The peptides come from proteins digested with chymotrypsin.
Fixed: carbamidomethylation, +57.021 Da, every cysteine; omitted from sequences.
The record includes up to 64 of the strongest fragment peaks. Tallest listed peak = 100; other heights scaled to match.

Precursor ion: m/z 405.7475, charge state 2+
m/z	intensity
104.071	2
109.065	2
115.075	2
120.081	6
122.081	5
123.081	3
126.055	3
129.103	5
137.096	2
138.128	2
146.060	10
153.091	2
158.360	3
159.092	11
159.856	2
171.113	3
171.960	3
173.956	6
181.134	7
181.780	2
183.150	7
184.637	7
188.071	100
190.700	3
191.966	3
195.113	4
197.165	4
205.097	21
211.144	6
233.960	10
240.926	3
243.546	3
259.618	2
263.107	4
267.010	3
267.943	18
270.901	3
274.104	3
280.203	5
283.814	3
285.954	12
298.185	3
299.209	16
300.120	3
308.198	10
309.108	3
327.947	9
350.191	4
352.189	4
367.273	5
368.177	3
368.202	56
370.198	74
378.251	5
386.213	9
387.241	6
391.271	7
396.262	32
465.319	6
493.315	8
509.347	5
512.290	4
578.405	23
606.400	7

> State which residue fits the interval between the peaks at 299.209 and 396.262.
The gap amounts to 97.053; the matching residue is proline (P) at residue mass 97.053.

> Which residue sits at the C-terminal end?
It is tryptophan (W).

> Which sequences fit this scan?
KGLPPLW
Reliability: 95%

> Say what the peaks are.
159.092 immonium W, 205.097 y1, 299.209 b3, 378.251 b4-H2O, 396.262 b4, 465.319 a5, 493.315 b5, 512.290 y4, 578.405 a6, 606.400 b6